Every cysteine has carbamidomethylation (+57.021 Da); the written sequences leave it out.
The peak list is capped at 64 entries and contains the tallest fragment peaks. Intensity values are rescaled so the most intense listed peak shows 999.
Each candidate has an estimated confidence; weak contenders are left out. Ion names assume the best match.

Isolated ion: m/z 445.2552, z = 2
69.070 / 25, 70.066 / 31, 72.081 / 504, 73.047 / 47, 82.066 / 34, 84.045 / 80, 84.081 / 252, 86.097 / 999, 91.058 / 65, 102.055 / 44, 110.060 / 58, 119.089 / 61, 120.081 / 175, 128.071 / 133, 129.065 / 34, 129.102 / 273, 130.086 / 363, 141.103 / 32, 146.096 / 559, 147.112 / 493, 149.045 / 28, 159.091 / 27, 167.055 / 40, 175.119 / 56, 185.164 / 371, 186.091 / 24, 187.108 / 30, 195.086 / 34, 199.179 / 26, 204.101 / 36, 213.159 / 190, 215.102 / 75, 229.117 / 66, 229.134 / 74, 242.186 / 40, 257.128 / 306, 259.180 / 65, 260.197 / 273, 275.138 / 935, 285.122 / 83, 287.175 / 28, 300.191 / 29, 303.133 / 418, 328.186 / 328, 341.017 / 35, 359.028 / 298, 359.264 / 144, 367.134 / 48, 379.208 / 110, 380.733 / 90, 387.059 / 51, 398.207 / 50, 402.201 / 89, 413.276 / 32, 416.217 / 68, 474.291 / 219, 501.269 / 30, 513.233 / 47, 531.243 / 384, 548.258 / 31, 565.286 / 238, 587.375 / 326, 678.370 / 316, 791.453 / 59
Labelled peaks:
147.112 y1
260.197 y2
359.264 y3
474.291 y4
587.375 y5
303.133 b2
416.217 b3
531.243 b4
129.102 y1-H2O
130.086 y1-NH3
242.186 y2-H2O
229.134 y4-NH3^2
285.122 b2-H2O
398.207 b3-H2O
513.233 b4-H2O
128.071 a1
275.138 a2
185.164 int VI-CO
187.108 int DV-CO
213.159 int VI
215.102 int DV
229.117 int LD
328.186 int LDV
72.081 immonium V
84.045 immonium E-H2O
84.081 immonium K-NH3
86.097 immonium L/I
102.055 immonium E
120.081 immonium F
Peptide candidates:
* [Delta:H(2)C(2)]-EFLDVIK, probability 75%
* other, probability 25%

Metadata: The peptides result from digestion with trypsin.